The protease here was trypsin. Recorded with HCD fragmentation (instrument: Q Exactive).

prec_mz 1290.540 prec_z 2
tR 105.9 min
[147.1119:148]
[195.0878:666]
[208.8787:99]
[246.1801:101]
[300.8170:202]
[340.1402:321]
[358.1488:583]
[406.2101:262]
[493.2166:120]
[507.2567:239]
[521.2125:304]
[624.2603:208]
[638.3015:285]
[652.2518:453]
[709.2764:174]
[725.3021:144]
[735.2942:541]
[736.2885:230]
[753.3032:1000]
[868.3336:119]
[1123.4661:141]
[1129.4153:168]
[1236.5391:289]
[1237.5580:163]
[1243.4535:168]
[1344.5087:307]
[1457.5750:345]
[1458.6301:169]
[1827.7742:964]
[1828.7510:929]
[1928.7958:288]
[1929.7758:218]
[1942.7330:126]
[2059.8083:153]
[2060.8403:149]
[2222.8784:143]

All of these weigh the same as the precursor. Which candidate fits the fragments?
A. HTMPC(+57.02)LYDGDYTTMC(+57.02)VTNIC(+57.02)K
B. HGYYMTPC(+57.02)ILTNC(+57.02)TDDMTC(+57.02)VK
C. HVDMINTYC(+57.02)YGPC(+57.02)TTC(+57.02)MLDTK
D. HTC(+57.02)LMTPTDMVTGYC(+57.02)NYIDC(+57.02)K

Select B (HGYYMTPC(+57.02)ILTNC(+57.02)TDDMTC(+57.02)VK). Matched ions (b and y): 1 for A, 17 for B, 1 for C and 1 for D.

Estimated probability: 0.99
Assignments: 147.11 [y1], 195.09 [b2], 246.18 [y2], 340.14 [b3-H2O], 358.15 [b3], 406.21 [y3], 493.22 [a4], 507.26 [y4], 521.21 [b4], 624.26 [a5], 638.30 [y5], 652.25 [b5], 725.30 [a6], 735.29 [b6-H2O], 736.29 [y6-NH3], 753.30 [b6], 1123.47 [b9], 1129.42 [y9], 1236.54 [b10], 1243.45 [y10], 1344.51 [y11], 1827.77 [b15], 1928.80 [y16]